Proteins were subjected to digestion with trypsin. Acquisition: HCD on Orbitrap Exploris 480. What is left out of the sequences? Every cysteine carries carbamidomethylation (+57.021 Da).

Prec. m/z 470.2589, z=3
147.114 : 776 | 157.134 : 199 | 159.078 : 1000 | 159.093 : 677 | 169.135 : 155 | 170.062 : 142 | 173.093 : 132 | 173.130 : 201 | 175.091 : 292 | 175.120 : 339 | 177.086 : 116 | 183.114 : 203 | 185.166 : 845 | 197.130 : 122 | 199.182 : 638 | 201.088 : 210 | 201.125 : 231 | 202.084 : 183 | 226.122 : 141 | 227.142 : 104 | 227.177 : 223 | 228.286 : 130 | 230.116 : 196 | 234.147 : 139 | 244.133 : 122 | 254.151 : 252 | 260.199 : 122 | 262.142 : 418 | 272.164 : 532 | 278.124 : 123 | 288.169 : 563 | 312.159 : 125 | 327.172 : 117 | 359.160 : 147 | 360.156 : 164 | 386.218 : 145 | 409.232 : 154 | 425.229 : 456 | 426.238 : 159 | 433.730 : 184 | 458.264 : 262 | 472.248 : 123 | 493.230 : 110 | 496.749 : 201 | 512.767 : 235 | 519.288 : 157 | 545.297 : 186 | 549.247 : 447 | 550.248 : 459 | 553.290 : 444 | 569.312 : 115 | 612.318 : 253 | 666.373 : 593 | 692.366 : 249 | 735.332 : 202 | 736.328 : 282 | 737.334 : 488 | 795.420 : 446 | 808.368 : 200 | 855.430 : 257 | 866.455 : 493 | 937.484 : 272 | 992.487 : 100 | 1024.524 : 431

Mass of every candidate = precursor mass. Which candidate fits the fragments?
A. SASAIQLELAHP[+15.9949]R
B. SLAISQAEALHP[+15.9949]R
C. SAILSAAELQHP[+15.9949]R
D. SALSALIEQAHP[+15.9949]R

SAILSAAELQHP[+15.9949]R (C). b and y ions with a match: 5 for A, 9 for B, 14 for C and 8 for D.

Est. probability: 85%
Peak labels:
* 159.078 = b2
* 175.120 = y1
* 230.116 = internal-SAA
* 254.151 = b3-H2O
* 272.164 = b3
* 288.169 = y2
* 359.160 = internal-SAAE
* 425.229 = y3
* 433.730 = y7^2+
* 512.767 = y9^2+
* 553.290 = y4
* 569.312 = y10^2+
* 666.373 = y5
* 795.420 = y6
* 866.455 = y7
* 937.484 = y8
* 1024.524 = y9